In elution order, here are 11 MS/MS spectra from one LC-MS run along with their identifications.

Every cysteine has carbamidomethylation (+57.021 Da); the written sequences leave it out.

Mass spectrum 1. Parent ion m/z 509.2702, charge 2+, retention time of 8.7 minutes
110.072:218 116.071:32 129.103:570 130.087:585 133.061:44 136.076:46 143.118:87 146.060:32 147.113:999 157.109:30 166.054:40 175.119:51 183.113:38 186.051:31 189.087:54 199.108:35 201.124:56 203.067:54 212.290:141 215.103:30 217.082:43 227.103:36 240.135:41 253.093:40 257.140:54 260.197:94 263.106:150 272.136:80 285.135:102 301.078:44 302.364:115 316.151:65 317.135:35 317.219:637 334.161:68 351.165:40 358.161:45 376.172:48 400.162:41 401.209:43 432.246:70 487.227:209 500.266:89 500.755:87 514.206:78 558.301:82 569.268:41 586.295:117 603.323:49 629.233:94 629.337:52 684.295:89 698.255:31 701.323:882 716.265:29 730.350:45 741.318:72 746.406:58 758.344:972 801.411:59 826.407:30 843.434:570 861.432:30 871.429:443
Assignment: RDSQVDGIK
Confidence: near certain
PTMs: none
Formula: C41H72N14O16
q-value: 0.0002
Peptide ends: one end was not made by the enzyme
Ions assigned: 129.103 y1-H2O; 130.087 y1-NH3; 147.113 y1; 203.067 internal-DS; 215.103 internal-VD; 260.197 y2; 272.136 b2; 285.135 b5-NH3²⁺; 317.219 y3; 351.165 b6²⁺; 432.246 y4; 487.227 b4; 500.266 p-H2O²⁺; 500.755 p-NH3²⁺; 558.301 a5; 569.268 b5-NH3; 586.295 b5; 684.295 b6-NH3; 701.323 b6; 730.350 a7; 741.318 b7-NH3; 746.406 y7; 758.344 b7; 843.434 a8; 861.432 y8; 871.429 b8

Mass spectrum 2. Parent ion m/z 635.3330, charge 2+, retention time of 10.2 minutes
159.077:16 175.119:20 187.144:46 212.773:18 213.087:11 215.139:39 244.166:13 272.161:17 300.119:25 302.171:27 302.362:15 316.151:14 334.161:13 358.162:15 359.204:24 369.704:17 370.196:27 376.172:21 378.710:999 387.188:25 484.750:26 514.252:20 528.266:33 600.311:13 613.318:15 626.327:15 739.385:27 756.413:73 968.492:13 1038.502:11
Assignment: TLSPDPGSRPSR
Confidence: very likely
PTMs: none
Formula: C52H88N18O19
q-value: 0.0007
Peptide ends: one end was not made by the enzyme
Ions assigned: 175.119 y1; 187.144 a2; 213.087 internal-PD; 215.139 b2; 300.119 internal-SPD; 302.171 b3; 359.204 y3; 369.704 y7-H2O²⁺; 370.196 y7-NH3²⁺; 378.710 y7²⁺; 484.750 y9²⁺; 514.252 b5; 528.266 y10²⁺; 626.327 p-H2O²⁺; 739.385 y7-NH3; 756.413 y7; 968.492 y9; 1038.502 y10-NH3

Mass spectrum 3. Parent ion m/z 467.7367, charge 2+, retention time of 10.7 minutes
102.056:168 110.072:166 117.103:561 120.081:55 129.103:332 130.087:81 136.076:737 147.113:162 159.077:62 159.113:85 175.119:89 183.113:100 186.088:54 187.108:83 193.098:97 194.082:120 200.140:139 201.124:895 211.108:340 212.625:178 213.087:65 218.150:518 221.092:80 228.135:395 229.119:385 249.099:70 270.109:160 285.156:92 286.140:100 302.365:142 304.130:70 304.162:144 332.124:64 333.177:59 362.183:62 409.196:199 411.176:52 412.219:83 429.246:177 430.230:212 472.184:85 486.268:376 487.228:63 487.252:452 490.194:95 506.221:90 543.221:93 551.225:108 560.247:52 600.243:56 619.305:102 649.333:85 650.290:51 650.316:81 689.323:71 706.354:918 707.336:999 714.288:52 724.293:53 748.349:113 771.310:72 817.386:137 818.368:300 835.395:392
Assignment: VQGYGPN[Deamidated]AK
Confidence: near certain
PTMs: deamidation on N7
Formula: C41H63N11O14
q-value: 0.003
Ions assigned: 129.103 y1-H2O; 130.087 y1-NH3; 136.076 Y immonium; 147.113 y1; 186.088 internal-QG; 193.098 internal-GY-CO; 200.140 a2; 201.124 y2-NH3; 211.108 b2-NH3; 213.087 internal-PN[Deamidated]; 218.150 y2; 221.092 internal-GY; 228.135 b2; 270.109 internal-GPN[Deamidated]; 285.156 b3; 333.177 y3; 412.219 y4-H2O; 430.230 y4; 487.228 b5-H2O; 487.252 y5; 650.316 y6; 707.336 y7; 818.368 y8-NH3; 835.395 y8

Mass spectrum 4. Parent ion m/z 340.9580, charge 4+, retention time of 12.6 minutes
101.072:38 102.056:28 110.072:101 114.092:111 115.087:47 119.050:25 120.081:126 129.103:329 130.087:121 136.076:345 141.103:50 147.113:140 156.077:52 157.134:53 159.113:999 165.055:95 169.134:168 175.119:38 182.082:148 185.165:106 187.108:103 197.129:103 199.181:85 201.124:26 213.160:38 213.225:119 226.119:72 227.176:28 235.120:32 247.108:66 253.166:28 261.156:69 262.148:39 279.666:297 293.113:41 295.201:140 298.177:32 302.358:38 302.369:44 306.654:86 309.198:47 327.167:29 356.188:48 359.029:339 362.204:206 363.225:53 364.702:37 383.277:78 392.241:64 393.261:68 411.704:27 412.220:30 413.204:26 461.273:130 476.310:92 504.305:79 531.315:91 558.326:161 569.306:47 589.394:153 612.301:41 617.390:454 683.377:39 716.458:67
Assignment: SVIIRPHPVTNK
Confidence: near certain
PTMs: none
Formula: C61H105N19O16
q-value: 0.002
Peptide ends: one end was not made by the enzyme
Ions assigned: 110.072 H immonium; 129.103 y1-H2O; 130.087 y1-NH3; 147.113 y1; 159.113 a2; 187.108 b2; 261.156 y2; 279.666 y5²⁺; 298.177 internal-PVT; 362.204 y3; 383.277 internal-IIR; 392.241 y10³⁺; 412.220 internal-PVTN; 461.273 y4; 504.305 internal-IRPH; 531.315 y9²⁺; 558.326 y5

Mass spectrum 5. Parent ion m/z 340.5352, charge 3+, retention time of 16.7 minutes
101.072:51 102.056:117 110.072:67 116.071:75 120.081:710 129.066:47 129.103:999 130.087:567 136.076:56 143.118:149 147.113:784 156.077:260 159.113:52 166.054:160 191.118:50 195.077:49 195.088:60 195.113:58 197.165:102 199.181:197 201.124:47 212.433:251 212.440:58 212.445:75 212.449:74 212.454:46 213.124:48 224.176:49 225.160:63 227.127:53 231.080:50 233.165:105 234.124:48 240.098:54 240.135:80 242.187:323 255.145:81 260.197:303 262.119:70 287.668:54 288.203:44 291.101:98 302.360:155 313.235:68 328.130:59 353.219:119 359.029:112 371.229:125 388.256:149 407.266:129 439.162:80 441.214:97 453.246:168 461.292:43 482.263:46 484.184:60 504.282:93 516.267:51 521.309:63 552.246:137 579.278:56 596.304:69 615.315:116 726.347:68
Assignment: KLEQNFIK
Confidence: near certain
PTMs: none
Formula: C47H78N12O13
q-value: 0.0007
Peptide ends: one end was not made by the enzyme
Ions assigned: 101.072 Q immonium; 102.056 E immonium; 120.081 F immonium; 129.103 y1-H2O; 130.087 y1-NH3; 147.113 y1; 224.176 b2-H2O; 225.160 b2-NH3; 242.187 b2; 260.197 y2; 353.219 b3-H2O; 371.229 b3; 407.266 y3; 482.263 b4-NH3; 504.282 y4-NH3; 521.309 y4; 596.304 b5-NH3

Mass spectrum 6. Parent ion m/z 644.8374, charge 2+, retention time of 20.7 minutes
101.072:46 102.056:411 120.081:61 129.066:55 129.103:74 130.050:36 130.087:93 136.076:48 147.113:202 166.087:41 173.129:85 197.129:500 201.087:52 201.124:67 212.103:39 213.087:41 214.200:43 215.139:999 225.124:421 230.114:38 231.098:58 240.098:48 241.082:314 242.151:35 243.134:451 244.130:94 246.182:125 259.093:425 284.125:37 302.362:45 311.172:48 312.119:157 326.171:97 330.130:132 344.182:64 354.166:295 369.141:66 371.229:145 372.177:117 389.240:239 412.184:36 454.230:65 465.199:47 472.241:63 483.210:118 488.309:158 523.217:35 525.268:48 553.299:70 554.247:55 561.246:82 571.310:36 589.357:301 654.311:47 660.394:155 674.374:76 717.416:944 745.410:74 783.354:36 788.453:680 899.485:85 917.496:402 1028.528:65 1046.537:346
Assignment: ELEEAGATVE[Methyl]VK
Confidence: very likely
PTMs: methylation on E10
Formula: C55H93N13O22
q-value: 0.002
Ions assigned: 101.072 internal-AG-CO; 102.056 a1; 129.066 internal-AG; 129.103 y1-H2O; 130.087 y1-NH3; 147.113 y1; 173.129 internal-TV-CO; 201.087 internal-EA; 201.124 internal-TV; 212.103 internal-GAT-H2O; 215.139 a2; 225.124 b2-H2O; 230.114 internal-GAT; 231.098 internal-EE-CO; 241.082 internal-EE-H2O; 243.134 b2; 246.182 y2; 259.093 internal-EE; 312.119 internal-EEA-H2O; 330.130 internal-EEA; 344.182 a3; 354.166 b3-H2O; 371.229 y3-H2O; 372.177 b3; 389.240 y3; 483.210 b4-H2O; 488.309 y4; 554.247 b5-H2O; 571.310 y11-H2O²⁺; 589.357 y5; 660.394 y6; 717.416 y7; 783.354 b8-H2O; 788.453 y8; 899.485 y9-H2O; 917.496 y9; 1028.528 y10-H2O; 1046.537 y10

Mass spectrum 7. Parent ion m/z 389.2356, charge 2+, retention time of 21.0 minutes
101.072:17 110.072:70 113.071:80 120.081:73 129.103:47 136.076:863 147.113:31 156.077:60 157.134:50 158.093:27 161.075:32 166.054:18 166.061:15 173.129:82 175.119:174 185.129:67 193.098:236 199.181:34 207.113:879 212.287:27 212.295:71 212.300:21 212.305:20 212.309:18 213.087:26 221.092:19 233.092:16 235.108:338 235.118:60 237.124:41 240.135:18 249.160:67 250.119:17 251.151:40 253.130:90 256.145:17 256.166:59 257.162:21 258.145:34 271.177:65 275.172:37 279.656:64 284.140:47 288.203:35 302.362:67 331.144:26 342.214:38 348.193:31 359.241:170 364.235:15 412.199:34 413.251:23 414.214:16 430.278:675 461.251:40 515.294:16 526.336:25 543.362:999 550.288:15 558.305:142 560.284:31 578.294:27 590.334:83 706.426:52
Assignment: AYLAAIR
Confidence: near certain
PTMs: none
Formula: C36H60N10O9
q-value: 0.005
Peptide ends: one end was not made by the enzyme
Ions assigned: 136.076 Y immonium; 157.134 internal-LA-CO; 158.093 y1-NH3; 175.119 y1; 185.129 internal-LA; 207.113 a2; 235.108 b2; 256.166 internal-LAA; 271.177 y2-NH3; 288.203 y2; 342.214 y3-NH3; 348.193 b3; 359.241 y3; 413.251 y4-NH3; 430.278 y4; 526.336 y5-NH3; 543.362 y5; 706.426 y6

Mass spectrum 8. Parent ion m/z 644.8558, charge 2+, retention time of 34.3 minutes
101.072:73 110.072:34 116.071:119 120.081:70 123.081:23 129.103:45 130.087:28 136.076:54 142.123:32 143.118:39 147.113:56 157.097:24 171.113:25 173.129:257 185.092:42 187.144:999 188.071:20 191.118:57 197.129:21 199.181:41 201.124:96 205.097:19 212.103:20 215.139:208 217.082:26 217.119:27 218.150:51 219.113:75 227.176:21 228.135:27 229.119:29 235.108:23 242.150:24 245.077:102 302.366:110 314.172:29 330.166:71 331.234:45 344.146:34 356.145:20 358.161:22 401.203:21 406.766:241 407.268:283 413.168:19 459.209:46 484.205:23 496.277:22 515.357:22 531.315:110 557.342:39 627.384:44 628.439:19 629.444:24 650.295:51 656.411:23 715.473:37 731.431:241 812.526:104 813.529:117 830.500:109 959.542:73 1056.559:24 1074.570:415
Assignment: TIDEVSLGE[Methyl]LAK
Confidence: very likely
PTMs: methylation on E9
Formula: C56H97N13O21
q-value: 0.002
Ions assigned: 129.103 y1-H2O; 130.087 y1-NH3; 143.118 internal-LG-CO; 147.113 y1; 171.113 internal-LG; 187.144 a2; 197.129 b2-H2O; 201.124 y2-NH3; 215.139 b2; 217.082 internal-DE-CO; 218.150 y2; 229.119 internal-ID; 245.077 internal-DE; 314.172 internal-LGE[Methyl]; 330.166 b3; 331.234 y3; 344.146 internal-DEV; 358.161 internal-IDE; 401.203 internal-SLGE[Methyl]; 459.209 b4; 531.315 y5; 731.431 y7; 830.500 y8; 959.542 y9; 1056.559 y10-H2O; 1074.570 y10

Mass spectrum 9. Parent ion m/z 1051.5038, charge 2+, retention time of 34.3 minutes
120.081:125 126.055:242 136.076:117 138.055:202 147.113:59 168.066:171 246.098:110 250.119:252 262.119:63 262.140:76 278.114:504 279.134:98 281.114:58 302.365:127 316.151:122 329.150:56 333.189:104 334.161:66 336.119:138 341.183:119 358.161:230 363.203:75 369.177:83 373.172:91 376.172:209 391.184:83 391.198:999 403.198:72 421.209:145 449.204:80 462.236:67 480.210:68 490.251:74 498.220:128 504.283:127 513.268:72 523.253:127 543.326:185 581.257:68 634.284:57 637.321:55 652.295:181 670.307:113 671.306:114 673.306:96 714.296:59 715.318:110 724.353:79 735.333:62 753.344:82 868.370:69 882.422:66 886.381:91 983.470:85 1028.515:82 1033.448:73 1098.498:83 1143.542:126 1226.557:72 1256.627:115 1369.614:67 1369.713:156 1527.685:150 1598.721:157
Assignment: NYLIAGTE[Methyl]QDTGTSFVEDK
Confidence: very likely
PTMs: methylation on E8
Formula: C91H140N22O35
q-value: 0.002
Ions assigned: 120.081 F immonium; 136.076 Y immonium; 147.113 y1; 250.119 a2; 262.140 y2; 278.114 b2; 363.203 a3; 373.172 y3-H2O; 391.184 y3; 391.198 b3; 490.251 y4; 504.283 b4; 637.321 y5; 724.353 y6; 882.422 y8; 983.470 y9; 1098.498 y10; 1226.557 y11; 1369.614 y12; 1527.685 y14; 1598.721 y15

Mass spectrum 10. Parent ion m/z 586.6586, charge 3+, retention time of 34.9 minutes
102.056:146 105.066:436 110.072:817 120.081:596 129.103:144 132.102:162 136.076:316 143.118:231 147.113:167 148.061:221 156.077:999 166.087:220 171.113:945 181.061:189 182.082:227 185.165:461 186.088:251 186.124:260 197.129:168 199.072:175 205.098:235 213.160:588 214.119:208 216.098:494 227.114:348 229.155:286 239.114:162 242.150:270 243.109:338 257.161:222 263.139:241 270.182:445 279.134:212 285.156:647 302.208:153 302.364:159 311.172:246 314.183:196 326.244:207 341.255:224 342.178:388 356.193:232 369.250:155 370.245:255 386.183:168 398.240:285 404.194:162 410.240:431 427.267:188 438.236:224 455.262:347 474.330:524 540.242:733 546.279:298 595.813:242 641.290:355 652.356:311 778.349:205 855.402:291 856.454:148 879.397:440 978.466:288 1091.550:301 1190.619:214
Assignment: LGANVIVLVTHTPSEAH
Confidence: near certain
PTMs: none
Formula: C78H128N22O24
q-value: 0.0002
Peptide ends: one end was not made by the enzyme
Ions assigned: 102.056 E immonium; 110.072 H immonium; 143.118 a2; 156.077 y1; 171.113 b2; 227.114 y2; 242.150 b3; 243.109 internal-GAN; 285.156 internal-ANV; 326.244 internal-IVL; 342.178 internal-GANV; 356.193 b4; 398.240 internal-ANVI; 427.267 a5; 438.236 b5-NH3; 455.262 b5; 540.242 y5; 546.279 y10²⁺; 595.813 y11²⁺; 641.290 y6; 652.356 y12²⁺; 778.349 y7; 879.397 y8; 978.466 y9; 1091.550 y10; 1190.619 y11

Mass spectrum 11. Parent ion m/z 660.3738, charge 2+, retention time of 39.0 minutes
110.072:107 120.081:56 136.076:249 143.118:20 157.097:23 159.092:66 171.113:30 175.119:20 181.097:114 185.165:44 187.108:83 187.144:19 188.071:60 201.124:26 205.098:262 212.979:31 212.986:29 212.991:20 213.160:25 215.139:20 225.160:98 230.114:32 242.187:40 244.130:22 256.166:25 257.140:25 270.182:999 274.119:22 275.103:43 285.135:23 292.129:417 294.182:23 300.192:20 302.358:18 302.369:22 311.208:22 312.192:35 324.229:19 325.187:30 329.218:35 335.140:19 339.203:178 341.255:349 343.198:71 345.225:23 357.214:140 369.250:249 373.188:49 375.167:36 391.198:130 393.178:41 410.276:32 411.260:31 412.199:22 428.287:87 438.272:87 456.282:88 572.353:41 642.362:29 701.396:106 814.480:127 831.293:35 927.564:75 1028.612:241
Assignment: YQTLIQ[Deamidated]NLGLR
Confidence: near certain
PTMs: deamidation on Q6
Formula: C59H98N16O18
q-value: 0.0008
Ions assigned: 136.076 Y immonium; 175.119 y1; 274.119 b2-H2O; 275.103 b2-NH3; 292.129 b2; 325.187 internal-QTL-H2O; 343.198 internal-QTL; 345.225 y3; 375.167 b3-H2O; 393.178 b3; 456.282 internal-QTLI; 572.353 y5; 701.396 y6; 814.480 y7; 927.564 y8; 1028.612 y9

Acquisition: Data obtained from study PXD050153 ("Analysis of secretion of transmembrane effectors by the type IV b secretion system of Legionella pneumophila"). The sample analysed here came from Legionella pneumophila. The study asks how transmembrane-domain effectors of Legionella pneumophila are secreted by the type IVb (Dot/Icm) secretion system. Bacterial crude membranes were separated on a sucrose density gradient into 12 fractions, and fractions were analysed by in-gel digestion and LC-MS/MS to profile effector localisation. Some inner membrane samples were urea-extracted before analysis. Sucrose gradient membrane fractionation into 12 fractions, optional 8 M urea extraction, SDS-PAGE, in-gel trypsin/chymotrypsin digestion; Easy-nLC 1200 reversed phase 57 or 87 min gradient, Q Exactive HF data-dependent HCD. Digestion enzyme: trypsin. Precursor fragmentation: HCD.